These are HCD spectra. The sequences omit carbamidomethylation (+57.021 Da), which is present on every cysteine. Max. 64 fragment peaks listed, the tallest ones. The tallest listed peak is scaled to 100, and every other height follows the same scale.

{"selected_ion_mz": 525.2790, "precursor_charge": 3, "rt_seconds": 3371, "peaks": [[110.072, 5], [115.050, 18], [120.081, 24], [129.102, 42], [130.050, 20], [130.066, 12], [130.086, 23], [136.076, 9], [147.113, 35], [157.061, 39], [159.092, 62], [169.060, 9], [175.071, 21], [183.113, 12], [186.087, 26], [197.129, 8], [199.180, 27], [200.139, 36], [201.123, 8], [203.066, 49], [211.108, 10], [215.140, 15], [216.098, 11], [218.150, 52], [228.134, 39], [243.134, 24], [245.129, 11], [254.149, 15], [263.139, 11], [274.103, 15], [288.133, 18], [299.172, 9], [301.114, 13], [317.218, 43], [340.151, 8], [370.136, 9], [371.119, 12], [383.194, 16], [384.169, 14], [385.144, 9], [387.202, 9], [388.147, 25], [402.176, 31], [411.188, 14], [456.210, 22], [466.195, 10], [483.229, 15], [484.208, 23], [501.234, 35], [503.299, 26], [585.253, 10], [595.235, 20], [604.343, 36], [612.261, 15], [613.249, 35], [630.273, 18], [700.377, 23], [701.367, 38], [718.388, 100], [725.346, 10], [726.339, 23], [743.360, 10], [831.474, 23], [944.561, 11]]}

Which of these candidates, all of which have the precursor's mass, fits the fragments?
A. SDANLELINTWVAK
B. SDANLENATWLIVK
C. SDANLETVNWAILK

A - SDANLELINTWVAK. Matched b and y ion counts: 14 for A, 7 for B and 7 for C.

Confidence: 0.99
Ions assigned: 129.10 = y1-18, 130.09 = y1-17, 147.11 = y1, 159.09 = immonium W, 175.07 = a2, 186.09 = internal AN, 200.14 = y2-18, 201.12 = y2-17, 203.07 = b2, 215.14 = internal LE-28, 216.10 = internal NT, 218.15 = y2, 228.13 = internal NL, 243.13 = internal LE, 274.10 = b3, 288.13 = internal TW, 299.17 = internal ANL, 301.11 = internal DAN, 317.22 = y3, 370.14 = b4-18, 371.12 = b4-17, 384.17 = internal NTW-18, 387.20 = internal TWV, 388.15 = b4, 402.18 = internal NTW, 484.21 = b5-17, 501.23 = b5, 503.30 = y4, 604.34 = y5, 612.26 = b6-18, 613.25 = b6-17, 630.27 = b6, 700.38 = y6-18, 701.37 = y6-17, 718.39 = y6, 725.35 = b7-18, 743.36 = b7, 831.47 = y7, 944.56 = y8